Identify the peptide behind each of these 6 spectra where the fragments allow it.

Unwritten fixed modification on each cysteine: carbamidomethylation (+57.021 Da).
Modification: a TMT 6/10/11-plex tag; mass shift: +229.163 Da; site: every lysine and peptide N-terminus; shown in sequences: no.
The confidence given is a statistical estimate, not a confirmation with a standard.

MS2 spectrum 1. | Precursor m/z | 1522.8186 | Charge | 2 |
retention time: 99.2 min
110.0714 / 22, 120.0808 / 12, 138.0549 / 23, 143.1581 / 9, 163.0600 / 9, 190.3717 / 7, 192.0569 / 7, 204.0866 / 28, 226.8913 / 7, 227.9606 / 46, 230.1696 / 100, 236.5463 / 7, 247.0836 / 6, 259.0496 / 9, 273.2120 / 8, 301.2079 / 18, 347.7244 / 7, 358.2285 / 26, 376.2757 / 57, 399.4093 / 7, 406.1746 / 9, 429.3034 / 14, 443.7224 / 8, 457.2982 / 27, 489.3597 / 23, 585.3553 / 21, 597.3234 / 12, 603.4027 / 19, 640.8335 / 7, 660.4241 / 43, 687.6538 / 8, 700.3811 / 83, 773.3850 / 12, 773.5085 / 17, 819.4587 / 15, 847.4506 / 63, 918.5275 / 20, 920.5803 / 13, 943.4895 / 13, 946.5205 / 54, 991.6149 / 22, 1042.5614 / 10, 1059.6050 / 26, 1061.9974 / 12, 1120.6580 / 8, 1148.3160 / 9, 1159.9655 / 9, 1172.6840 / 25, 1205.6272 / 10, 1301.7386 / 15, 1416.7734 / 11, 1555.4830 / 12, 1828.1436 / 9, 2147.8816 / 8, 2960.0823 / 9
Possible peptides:
* AGVQDFVLLENYQSEEAFIGNLK as its M+2 isotope - 0.95
Annotated peaks: 376.2757 y1; 489.3597 y2; 603.4027 y3; 660.4241 y4; 773.5085 y5; 920.5803 y6; 991.6149 y7; 1120.6580 y8; 301.2079 b1; 358.2285 b2; 457.2982 b3; 585.3553 b4; 700.3811 b5; 847.4506 b6; 946.5205 b7; 1059.6050 b8; 1172.6840 b9; 1301.7386 b10; 273.2120 a1; 429.3034 a3; 819.4587 a6; 918.5275 a7; 406.1746 int NYQ; 120.0808 imm. F; 230.1696 tag ion

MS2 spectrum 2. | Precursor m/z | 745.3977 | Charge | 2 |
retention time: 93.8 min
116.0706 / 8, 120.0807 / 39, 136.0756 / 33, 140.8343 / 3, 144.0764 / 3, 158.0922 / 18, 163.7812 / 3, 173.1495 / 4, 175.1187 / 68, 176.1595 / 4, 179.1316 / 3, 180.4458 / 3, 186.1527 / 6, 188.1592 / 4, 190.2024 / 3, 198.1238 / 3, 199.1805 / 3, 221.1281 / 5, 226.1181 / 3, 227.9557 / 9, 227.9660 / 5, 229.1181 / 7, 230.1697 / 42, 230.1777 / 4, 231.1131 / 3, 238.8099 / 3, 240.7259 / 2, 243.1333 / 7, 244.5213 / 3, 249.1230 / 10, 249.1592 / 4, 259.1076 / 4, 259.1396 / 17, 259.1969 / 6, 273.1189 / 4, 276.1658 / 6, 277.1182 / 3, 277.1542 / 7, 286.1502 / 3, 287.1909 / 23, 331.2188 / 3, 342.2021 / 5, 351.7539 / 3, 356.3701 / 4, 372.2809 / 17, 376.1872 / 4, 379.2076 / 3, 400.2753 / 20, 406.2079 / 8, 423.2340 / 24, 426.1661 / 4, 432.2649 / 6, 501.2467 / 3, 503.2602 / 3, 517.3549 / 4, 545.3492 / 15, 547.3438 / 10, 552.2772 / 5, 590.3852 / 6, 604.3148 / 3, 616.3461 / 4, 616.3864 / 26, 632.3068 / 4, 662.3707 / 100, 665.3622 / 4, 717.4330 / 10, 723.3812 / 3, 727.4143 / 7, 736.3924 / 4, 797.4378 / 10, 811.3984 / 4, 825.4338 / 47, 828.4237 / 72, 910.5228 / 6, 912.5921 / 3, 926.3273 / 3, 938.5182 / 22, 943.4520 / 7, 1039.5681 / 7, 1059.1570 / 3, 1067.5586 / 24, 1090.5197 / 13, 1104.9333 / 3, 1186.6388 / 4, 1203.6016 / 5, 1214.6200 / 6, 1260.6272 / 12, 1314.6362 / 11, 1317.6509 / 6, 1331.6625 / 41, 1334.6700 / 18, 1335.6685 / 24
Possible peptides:
* GLFDYLEFTR - 0.99
Annotated peaks: 175.1187 y1; 276.1658 y2; 423.2340 y3; 552.2772 y4; 665.3622 y5; 828.4237 y6; 943.4520 y7; 1090.5197 y8; 1203.6016 y9; 287.1909 b1; 400.2753 b2; 547.3438 b3; 662.3707 b4; 825.4338 b5; 938.5182 b6; 1067.5586 b7; 1214.6200 b8; 158.0922 y1-NH3; 259.1396 y2-NH3; 406.2079 y3-NH3; 811.3984 y6-NH3; 259.1969 a1; 372.2809 a2; 797.4378 a5; 910.5228 a6; 1039.5681 a7; 1186.6388 a8; 736.3924 precursor-H2O(2+); 221.1281 int FT-CO; 231.1131 int FT-H2O; 243.1333 int LE; 249.1230 int FT; 249.1592 int YL-CO; 259.1076 int EF-H2O; 277.1182 int EF; 277.1542 int YL; 376.1872 int LFD; 426.1661 int FDY; 120.0807 imm. F; 136.0756 imm. Y; 230.1697 tag ion

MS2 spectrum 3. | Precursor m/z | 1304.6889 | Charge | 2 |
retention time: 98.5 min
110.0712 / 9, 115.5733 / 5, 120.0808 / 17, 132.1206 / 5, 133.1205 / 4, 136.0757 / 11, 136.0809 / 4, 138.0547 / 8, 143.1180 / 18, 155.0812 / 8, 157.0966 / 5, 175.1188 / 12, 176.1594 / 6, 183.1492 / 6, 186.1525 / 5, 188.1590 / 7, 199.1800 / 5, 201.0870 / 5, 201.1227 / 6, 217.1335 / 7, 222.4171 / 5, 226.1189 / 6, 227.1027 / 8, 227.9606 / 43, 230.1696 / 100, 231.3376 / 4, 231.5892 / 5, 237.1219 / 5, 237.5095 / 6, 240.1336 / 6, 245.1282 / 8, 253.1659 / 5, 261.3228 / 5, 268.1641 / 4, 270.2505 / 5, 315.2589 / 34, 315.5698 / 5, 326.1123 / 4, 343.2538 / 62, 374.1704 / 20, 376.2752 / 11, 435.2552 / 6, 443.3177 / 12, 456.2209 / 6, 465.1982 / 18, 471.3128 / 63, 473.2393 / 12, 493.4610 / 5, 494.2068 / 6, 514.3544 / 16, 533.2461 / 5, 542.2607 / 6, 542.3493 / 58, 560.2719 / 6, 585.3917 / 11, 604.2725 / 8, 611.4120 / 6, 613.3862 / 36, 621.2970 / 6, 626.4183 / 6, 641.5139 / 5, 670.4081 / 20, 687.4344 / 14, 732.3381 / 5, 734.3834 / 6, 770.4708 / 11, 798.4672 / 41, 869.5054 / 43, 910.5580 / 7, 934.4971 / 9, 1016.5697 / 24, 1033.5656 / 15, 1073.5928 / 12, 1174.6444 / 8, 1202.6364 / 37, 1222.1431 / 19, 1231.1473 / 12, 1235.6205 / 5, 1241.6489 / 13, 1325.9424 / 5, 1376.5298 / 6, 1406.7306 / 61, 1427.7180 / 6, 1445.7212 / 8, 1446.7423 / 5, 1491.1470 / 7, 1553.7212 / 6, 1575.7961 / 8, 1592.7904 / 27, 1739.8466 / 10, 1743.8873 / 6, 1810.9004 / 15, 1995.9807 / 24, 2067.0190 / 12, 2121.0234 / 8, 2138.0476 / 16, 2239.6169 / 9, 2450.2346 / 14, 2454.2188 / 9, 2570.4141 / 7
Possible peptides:
* LQAAGQAFGEPFEVSILRPSDF - 0.99
Annotated peaks: 465.1982 y4; 621.2970 y5; 734.3834 y6; 934.4971 y8; 1033.5656 y9; 1406.7306 y12; 1592.7904 y14; 1739.8466 y15; 1810.9004 y16; 1995.9807 y18; 2067.0190 y19; 2138.0476 y20; 343.2538 b1; 471.3128 b2; 542.3493 b3; 613.3862 b4; 670.4081 b5; 798.4672 b6; 869.5054 b7; 1016.5697 b8; 1073.5928 b9; 1202.6364 b10; 1575.7961 b13; 1222.1431 b21(2+); 604.2725 y5-NH3; 2121.0234 y20-NH3; 1743.8873 b15-H2O; 315.2589 a1; 443.3177 a2; 514.3544 a3; 585.3917 a4; 770.4708 a6; 1174.6444 a10; 201.1227 int SI; 217.1335 int PF-CO; 227.1027 int EP; 245.1282 int PF; 374.1704 int EPF; 456.2209 int RPSD; 473.2393 int PFEV; 560.2719 int PFEVS; 120.0808 imm. F; 230.1696 tag ion

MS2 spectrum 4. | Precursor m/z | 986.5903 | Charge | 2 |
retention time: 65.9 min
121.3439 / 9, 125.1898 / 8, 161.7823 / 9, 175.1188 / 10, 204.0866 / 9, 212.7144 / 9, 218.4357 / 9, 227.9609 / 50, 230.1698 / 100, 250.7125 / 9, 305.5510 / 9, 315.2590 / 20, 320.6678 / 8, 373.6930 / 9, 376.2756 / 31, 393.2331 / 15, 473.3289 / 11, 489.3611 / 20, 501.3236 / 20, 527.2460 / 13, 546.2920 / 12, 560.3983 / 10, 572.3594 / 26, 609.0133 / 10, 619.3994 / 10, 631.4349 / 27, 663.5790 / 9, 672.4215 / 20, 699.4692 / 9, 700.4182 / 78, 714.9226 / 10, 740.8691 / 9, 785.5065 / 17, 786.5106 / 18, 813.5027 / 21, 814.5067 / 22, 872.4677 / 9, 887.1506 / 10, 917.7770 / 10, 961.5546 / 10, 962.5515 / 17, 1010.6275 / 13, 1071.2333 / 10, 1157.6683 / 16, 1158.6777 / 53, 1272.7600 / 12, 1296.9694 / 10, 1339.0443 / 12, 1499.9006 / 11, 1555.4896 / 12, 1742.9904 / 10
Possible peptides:
* LGTAQIPVAGSDAALK as its M+2 isotope - 0.99
Annotated peaks: 376.2756 y1; 489.3611 y2; 560.3983 y3; 631.4349 y4; 961.5546 y8; 1157.6683 y10; 501.3236 b3; 572.3594 b4; 700.4182 b5; 813.5027 b6; 315.2590 a1; 473.3289 a3; 672.4215 a5; 785.5065 a6; 527.2460 int PVAGSD; 230.1698 tag ion; 786.5106 a6 13C; 814.5067 b6 13C; 962.5515 y8 13C; 1158.6777 y10 13C

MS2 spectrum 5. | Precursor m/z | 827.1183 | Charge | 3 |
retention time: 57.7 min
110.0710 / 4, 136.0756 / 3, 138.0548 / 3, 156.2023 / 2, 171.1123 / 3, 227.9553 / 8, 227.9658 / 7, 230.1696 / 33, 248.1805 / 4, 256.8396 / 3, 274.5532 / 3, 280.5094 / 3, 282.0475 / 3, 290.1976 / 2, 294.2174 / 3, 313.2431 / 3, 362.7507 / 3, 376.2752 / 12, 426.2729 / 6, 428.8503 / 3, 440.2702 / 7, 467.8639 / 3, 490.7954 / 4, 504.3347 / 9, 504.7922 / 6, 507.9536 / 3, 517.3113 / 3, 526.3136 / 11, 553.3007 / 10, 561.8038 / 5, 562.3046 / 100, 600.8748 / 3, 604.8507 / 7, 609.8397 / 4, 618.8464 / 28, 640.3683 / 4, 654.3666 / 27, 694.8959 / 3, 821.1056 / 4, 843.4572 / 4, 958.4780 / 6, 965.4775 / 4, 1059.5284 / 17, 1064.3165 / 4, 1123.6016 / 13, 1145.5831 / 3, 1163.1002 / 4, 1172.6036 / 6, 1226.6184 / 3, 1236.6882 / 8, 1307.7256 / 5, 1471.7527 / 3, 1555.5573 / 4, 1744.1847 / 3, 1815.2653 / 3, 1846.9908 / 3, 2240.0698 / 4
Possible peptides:
* KYEEDLALTDD[-18.0106]QNQK - 0.75
* KYEEDLALTD[-18.0106]DQNQK - 0.10
* another sequence or form - 0.15
Annotated peaks (top candidate): 376.2752 y1; 504.3347 y2; 843.4572 y5; 958.4780 y6; 1059.5284 y7; 1172.6036 y8; 1471.7527 y11; 294.2174 b1(2+); 440.2702 b3(2+); 504.7922 b4(2+); 1123.6016 b5; 562.3046 b5(2+); 1236.6882 b6; 618.8464 b6(2+); 1307.7256 b7; 654.3666 b7(2+); 1226.6184 y9-NH3; 553.3007 b5-H2O(2+); 609.8397 b6-H2O(2+); 821.1056 precursor-H2O(3+); 136.0756 imm. Y; 230.1696 tag ion

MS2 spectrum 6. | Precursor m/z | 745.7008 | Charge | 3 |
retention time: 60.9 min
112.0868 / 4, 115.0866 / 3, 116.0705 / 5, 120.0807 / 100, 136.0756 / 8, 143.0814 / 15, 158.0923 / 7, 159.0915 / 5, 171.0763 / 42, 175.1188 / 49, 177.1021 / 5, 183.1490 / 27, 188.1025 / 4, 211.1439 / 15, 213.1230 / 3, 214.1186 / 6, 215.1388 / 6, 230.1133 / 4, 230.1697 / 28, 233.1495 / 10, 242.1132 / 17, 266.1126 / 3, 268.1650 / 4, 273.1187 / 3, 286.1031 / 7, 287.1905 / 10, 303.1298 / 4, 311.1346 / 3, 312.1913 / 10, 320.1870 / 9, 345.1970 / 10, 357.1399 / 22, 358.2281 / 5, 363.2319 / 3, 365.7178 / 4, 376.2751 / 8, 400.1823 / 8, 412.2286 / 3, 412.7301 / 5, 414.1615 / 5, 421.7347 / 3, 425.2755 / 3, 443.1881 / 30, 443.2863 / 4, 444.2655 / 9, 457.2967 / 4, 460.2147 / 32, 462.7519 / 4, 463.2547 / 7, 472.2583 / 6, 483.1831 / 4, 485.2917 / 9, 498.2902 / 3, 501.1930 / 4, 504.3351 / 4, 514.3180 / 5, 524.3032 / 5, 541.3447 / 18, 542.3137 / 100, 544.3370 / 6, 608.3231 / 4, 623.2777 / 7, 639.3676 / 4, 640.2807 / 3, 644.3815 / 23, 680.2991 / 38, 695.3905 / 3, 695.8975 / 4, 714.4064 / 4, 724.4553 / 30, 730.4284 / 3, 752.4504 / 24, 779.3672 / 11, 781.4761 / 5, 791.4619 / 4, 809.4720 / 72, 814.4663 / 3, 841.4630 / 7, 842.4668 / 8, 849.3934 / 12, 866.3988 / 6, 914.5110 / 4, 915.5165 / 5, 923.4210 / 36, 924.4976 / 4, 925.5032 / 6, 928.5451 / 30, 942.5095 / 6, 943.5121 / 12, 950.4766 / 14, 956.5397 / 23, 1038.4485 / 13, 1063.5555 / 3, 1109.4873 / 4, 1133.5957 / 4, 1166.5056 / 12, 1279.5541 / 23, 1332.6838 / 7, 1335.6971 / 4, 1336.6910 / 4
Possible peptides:
* GPTGPIGFP[+15.9949]GADGSVGYP[+15.9949]GDR - 0.75
* another sequence or form - 0.25
Annotated peaks: 175.1188 y1; 460.2147 y4; 623.2777 y5; 680.2991 y6; 779.3672 y7; 866.3988 y8; 923.4210 y9; 1038.4485 y10; 1109.4873 y11; 1166.5056 y12; 1279.5541 y13; 640.2807 y13(2+); 287.1905 b1; 485.2917 b3; 542.3137 b4; 639.3676 b5; 752.4504 b6; 809.4720 b7; 956.5397 b8; 158.0923 y1-NH3; 273.1187 y2-NH3; 443.1881 y4-NH3; 524.3032 b4-H2O; 791.4619 b7-H2O; 457.2967 a3; 514.3180 a4; 724.4553 a6; 781.4761 a7; 928.5451 a8; 143.0814 int P[+15.9949]G-CO; 171.0763 int P[+15.9949]G; 183.1490 int PI-CO; 211.1439 int PI; 242.1132 int P[+15.9949]GA; 268.1650 int GPI; 286.1031 int P[+15.9949]GD; 357.1399 int P[+15.9949]GAD; 414.1615 int P[+15.9949]GADG; 501.1930 int P[+15.9949]GADGS; 112.0868 imm. R-NH3; 120.0807 imm. F; 136.0756 imm. Y; 230.1697 tag ion

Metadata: The sample is from Drosophila melanogaster. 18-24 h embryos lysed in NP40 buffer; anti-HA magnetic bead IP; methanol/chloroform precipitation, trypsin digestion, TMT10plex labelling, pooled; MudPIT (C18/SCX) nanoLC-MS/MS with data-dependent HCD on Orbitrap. Experimental condition: material: embryos; time: 18-24 h after egg laying; extract: anti-HA immunoprecipitation; mixed conditions: BRWD3-HA IP and Oregon-R control IP, 3 replicates each. Proteolysis: trypsin. Instrument and fragmentation method: Orbitrap Fusion, HCD.